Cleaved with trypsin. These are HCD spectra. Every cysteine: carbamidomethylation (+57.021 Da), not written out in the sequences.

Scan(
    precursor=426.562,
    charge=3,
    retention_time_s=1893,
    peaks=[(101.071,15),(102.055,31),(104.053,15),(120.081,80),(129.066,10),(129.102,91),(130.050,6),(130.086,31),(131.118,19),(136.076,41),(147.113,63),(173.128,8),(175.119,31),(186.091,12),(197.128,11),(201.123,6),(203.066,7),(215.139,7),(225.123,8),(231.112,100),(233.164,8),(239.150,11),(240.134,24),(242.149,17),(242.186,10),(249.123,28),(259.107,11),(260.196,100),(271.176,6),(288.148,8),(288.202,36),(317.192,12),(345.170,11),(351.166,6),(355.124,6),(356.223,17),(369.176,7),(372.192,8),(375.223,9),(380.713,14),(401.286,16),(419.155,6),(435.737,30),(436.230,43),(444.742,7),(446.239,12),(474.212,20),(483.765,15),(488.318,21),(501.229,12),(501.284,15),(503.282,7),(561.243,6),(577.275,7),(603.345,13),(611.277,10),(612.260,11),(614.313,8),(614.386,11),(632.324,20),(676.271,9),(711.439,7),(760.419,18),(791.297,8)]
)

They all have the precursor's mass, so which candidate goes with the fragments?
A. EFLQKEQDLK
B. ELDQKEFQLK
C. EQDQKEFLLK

A

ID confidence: 0.99
Labelled peaks:
| m/z | ion |
|---|---|
| 101.071 | immonium Q |
| 102.055 | a1 |
| 120.081 | immonium F |
| 129.102 | y1-H2O |
| 130.086 | y1-NH3 |
| 147.113 | y1 |
| 242.149 | LQ internal |
| 242.186 | y2-H2O |
| 249.123 | a2 |
| 259.107 | b2-H2O |
| 260.196 | y2 |
| 372.192 | b3-H2O |
| 375.223 | y3 |
| 380.713 | y6++ |
| 435.737 | y7-H2O++ |
| 436.230 | y7-NH3++ |
| 444.742 | y7++ |
| 501.229 | b4-NH3 |
| 501.284 | y8++ |
| 503.282 | y4 |
| 614.313 | y5-H2O |
| 632.324 | y5 |
| 760.419 | y6 |